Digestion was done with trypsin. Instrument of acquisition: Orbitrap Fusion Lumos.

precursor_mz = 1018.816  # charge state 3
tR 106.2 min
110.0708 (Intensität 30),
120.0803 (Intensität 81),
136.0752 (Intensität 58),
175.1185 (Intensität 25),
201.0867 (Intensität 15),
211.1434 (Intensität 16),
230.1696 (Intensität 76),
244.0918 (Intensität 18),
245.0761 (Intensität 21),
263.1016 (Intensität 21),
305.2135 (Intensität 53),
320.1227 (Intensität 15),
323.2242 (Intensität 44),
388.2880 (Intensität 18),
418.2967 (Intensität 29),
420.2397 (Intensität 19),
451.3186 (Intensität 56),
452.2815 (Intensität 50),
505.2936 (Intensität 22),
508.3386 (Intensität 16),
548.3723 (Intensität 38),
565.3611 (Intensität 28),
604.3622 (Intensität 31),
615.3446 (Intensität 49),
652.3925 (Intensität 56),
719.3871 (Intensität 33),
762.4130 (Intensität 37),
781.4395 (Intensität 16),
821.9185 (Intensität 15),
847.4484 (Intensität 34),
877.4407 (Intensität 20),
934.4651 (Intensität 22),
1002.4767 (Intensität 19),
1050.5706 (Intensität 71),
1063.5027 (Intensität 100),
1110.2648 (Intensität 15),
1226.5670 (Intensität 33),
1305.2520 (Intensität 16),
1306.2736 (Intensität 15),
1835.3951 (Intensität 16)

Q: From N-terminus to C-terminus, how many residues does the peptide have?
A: Length: 22 residues.

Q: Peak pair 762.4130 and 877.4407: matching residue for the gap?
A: The interval measures 115.0277 and matches asparagine (N) with deamidation, residue mass 115.0269.

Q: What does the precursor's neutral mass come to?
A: That works out to 3053.426 Da: (m/z − 1.00728) × 3.

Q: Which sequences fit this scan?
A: [+304.2071]-FYFN[+0.9840]GEYAGFDEMQPTAESGGK[+304.2071], almost certain, 99%

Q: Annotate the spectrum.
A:
  1063.5027 b6+
  120.0803 F immonium
  1050.5706 y8+
  136.0752 Y immonium
  451.3186 y1+
  652.3925 y4+
  305.2135 tag ion
  452.2815 b1+
  615.3446 b2+
  762.4130 b3+
  1226.5670 b7+
  565.3611 y3+
  934.4651 b5+
  245.0761 int DE
  263.1016 int FN[+0.9840]
  877.4407 b4+
  781.4395 y5+
  508.3386 y2+
  320.1227 int FN[+0.9840]G
  201.0867 int AE

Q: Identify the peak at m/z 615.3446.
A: The ion b2+ accounts for m/z 615.3446: the first 2 residues (FY), charge 1+.

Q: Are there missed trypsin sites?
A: None.